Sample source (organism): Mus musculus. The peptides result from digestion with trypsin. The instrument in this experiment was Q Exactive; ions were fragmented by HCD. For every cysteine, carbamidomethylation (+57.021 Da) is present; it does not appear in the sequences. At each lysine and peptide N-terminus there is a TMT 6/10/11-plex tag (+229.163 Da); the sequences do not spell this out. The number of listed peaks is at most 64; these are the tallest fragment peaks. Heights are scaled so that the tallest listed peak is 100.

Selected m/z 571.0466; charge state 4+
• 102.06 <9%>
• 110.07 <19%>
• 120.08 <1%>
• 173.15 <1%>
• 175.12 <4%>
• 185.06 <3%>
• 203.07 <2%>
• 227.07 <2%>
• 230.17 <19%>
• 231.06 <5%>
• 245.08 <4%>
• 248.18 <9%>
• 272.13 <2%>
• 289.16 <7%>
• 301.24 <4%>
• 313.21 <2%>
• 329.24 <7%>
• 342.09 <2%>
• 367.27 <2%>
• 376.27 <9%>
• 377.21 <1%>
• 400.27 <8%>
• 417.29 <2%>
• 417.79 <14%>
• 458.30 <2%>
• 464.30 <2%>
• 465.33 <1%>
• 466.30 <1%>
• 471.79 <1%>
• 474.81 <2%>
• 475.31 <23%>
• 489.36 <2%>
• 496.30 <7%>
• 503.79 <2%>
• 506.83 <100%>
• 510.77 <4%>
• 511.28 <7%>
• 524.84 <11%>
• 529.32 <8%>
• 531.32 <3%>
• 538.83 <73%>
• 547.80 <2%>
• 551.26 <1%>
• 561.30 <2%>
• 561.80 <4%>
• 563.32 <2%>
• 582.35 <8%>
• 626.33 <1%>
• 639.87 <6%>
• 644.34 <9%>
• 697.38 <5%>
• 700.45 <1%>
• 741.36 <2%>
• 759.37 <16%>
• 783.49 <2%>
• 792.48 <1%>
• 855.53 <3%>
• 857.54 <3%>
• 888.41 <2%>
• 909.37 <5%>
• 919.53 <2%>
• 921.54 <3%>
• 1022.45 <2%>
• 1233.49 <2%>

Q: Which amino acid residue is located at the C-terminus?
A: The residue is lysine (K).

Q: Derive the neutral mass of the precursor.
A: With 1.00728 as the proton mass, (m/z − 1.00728) × 4 = 2280.157 Da.

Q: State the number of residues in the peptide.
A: The peptide is 14 residues long.

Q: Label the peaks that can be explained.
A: y1 376.27, y2^2 367.27, y3^2 417.79, y4^2 475.31, y5^2 524.84, y6^2 582.35, y7^2 639.87, y8^2 697.38, b1 329.24, b2 400.27, b3 529.32, b4 644.34, b5 759.37, b6 888.41, b9 1233.49, y4-18^2 466.30, b4-18 626.33, b5-18 741.36, a1 301.24, imm. E 102.06, whole tag 230.17

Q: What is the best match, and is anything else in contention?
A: VAEDDEDDDVDTKK
Certainty: 0.99

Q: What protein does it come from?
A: Prothymosin alpha (Ptma, P26350), residues 91 to 104 (other genes whose proteins hold it: 1).

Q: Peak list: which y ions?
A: y1, y2, y3, y4, y5, y6, y7 and y8.

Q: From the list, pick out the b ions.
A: b1, b2, b3, b4, b5, b6 and b9.